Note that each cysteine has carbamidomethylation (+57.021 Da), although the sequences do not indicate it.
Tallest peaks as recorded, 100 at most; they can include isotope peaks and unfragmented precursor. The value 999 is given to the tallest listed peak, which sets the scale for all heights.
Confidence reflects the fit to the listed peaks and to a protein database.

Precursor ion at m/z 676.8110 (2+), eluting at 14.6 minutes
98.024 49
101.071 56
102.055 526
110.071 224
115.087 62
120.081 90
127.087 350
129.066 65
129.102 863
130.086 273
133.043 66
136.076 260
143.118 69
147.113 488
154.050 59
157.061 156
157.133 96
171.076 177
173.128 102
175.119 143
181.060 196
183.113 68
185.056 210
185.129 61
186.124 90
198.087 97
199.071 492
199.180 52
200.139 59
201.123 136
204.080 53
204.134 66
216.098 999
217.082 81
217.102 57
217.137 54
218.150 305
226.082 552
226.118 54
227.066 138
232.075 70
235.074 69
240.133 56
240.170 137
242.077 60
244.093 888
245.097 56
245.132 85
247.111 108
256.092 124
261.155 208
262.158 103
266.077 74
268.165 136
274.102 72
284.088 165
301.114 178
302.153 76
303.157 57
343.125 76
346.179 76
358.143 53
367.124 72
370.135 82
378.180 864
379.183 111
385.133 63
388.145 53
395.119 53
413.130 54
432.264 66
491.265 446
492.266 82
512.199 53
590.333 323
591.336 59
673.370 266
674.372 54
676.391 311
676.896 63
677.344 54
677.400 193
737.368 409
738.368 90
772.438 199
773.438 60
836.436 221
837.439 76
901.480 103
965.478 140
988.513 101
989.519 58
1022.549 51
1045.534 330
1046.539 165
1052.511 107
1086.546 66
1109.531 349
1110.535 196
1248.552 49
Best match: NEGSEVM[+15.9949]VICAK [very strong, 99%]
Mods: oxidation on M7 | Elemental formula: C54H93N15O21S2 | Error: -2.8 ppm | Share of listed intensity explained: 69% | Bond coverage: 10 of 11 | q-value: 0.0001 | From protein: Ribosome-binding ATPase YchF (ychF, A3DDT2) | Location: 229-240 | Neutral mass: 1351.607 Da
Assignments: 102.055 -> Imm-E; 129.102 -> y(1)-H2O; 130.086 -> y(1)-NH3; 133.043 -> Imm-C(cam); 147.113 -> y(1); 199.071 -> internal SE-H2O; 200.139 -> y(2)-H2O; 201.123 -> y(2)-NH3; 204.080 -> internal CA-CO; 216.098 -> a(2); 217.082 -> internal SE; 217.102 -> a(2) 13C; 218.150 -> y(2); 226.082 -> b(2)-H2O; 227.066 -> b(2)-NH3; 232.075 -> internal CA; 244.093 -> b(2); 245.097 -> b(2) 13C; 247.111 -> internal VM[+15.9949]; 256.092 -> internal EGS-H2O; 274.102 -> internal EGS; 284.088 -> b(3)-NH3; 301.114 -> b(3); 346.179 -> internal VM[+15.9949]V; 370.135 -> b(4)-H2O; 378.180 -> y(3); 379.183 -> y(3) 13C; 388.145 -> b(4); 491.265 -> y(4); 492.266 -> y(4) 13C; 590.333 -> y(5); 591.336 -> y(5) 13C; 673.370 -> y(6)-CH4SO; 674.372 -> y(6)-CH4SO 13C; 737.368 -> y(6); 738.368 -> y(6) 13C; 772.438 -> y(7)-CH4SO; 773.438 -> y(7)-CH4SO 13C; 836.436 -> y(7); 837.439 -> y(7) 13C; 901.480 -> y(8)-CH4SO; 965.478 -> y(8); 988.513 -> y(9)-CH4SO; 989.519 -> y(9)-CH4SO 13C; 1045.534 -> y(10)-CH4SO; 1046.539 -> y(10)-CH4SO 13C; 1052.511 -> y(9); 1109.531 -> y(10); 1110.535 -> y(10) 13C

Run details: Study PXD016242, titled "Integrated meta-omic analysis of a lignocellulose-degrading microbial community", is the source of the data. Sample conditions: organism: SEM1b microbial consortium (Ruminiclostridium thermocellum, Coprothermobacter proteolyticus, Methanothermobacter thermautotrophicus and others); material: cells from culture; medium: spruce cellulose medium; time: 13 h. Cleavage enzyme: trypsin. Recorded with HCD fragmentation (instrument: Q Exactive).